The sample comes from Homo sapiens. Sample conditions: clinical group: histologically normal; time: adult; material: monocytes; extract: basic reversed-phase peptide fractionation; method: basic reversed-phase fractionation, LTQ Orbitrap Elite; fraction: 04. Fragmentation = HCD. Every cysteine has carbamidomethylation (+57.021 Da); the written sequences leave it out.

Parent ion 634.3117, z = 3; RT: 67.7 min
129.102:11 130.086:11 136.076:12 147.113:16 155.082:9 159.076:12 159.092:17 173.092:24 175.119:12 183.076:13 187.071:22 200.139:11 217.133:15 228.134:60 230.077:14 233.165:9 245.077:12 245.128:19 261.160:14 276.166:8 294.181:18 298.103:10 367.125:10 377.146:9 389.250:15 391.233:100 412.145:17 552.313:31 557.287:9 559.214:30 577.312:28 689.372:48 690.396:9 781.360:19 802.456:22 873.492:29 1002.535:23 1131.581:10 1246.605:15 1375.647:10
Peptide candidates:
1. [Acetyl]-ALLGEEDEEALHYLTR: 0.99
Modified residues: acetylation on the N-terminus
Precursor error: -4.3 ppm
Cleavages seen: 12 of 15
Taxon: Homo sapiens
Residues whose order the peaks leave open: A1-L3, G4-E5
Fragment assignments: 136.08: immonium Y, 175.12: y1, 276.17: y2, 389.25: y3, 552.31: y4, 557.29: y9-H2O++, 689.37: y5, 781.36: y13++, 802.46: y6, 873.49: y7, 1002.54: y8, 1131.58: y9, 1246.61: y10, 1375.65: y11